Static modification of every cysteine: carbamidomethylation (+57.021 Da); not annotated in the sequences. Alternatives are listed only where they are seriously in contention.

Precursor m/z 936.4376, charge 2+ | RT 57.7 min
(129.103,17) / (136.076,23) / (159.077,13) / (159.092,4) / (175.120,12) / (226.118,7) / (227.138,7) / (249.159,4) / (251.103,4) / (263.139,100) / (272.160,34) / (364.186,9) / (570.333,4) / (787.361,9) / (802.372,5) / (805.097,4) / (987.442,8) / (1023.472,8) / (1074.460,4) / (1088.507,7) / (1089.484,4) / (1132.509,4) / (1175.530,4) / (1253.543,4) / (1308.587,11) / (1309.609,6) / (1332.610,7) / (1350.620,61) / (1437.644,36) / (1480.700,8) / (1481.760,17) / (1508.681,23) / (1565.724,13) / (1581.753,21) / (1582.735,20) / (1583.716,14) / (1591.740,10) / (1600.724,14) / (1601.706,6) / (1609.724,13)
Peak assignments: 136.076 imm(Y), 159.077 b2, 251.103 YS internal, 263.139 y2, 272.160 b3, 364.186 y3, 1023.472 y9, 1253.543 y11, 1308.587 b12, 1332.610 y12-H2O, 1350.620 y12, 1437.644 y13, 1508.681 b14, 1591.740 b15-H2O, 1600.724 y14, 1609.724 b15
Hits:
#1 SALYSPTETRSDAETPF: 99%
Modified residues: none
Elemental formula: C81H122N20O31
Theoretical neutral mass: 1870.8585 Da
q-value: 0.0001
Measured neutral mass: 1870.861 Da
Residues the ladder does not order: S1-A2, T7-E8, T9-D12, A13-E14, P16-F17

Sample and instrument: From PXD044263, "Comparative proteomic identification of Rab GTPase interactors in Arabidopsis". The sample was taken from Arabidopsis thaliana. Digestion enzyme: trypsin. The measurements were made on Q Exactive.